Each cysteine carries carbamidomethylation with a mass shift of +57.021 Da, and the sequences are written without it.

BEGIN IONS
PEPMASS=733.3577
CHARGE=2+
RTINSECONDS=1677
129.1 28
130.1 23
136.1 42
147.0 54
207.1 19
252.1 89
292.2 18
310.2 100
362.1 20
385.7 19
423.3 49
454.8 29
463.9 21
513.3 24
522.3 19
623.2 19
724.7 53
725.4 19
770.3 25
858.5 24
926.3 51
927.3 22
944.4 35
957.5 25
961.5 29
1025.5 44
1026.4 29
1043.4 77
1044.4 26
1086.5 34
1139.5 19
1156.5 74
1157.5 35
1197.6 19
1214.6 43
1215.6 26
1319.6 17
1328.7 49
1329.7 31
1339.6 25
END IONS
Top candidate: HNQENFSSVLYK (near certain)
Elemental formula: C65H96N18O21; Theoretical neutral mass: 1464.6997 Da; Error: +0.8 ppm; Cleavages seen: 10 of 11; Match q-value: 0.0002; Organism: Homo sapiens; Residues whose order the peaks leave open: none
Marked peaks:
129.1  y1-H2O
136.1  Imm-Y
147.0  y1
252.1  b2
292.2  y2-H2O
310.2  y2
362.1  b3-H2O
385.7  b6^2+
423.3  y3
522.3  y4
623.2  b5
724.7  p-H2O^2+
770.3  b6
926.3  b8-H2O
944.4  b8
957.5  y8
1025.5  b9-H2O
1043.4  b9
1044.4  b9 isotope
1086.5  y9
1139.5  b10-NH3
1156.5  b10
1157.5  b10 isotope
1197.6  y10-NH3
1214.6  y10
1215.6  y10 isotope
1319.6  b11
1328.7  y11
1329.7  y11 isotope

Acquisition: The sample was taken from Homo sapiens. Experimental condition: material: skeletal muscle biopsy; clinical group: healthy (no neuromuscular disorder); extract: whole tissue protein lysate, tryptic digest. Proteins were subjected to digestion with trypsin. The peptide ions were fragmented by HCD; the mass spectrometer was Orbitrap Fusion Lumos. Fragment masses are of low resolution, good to about 0.5 m/z.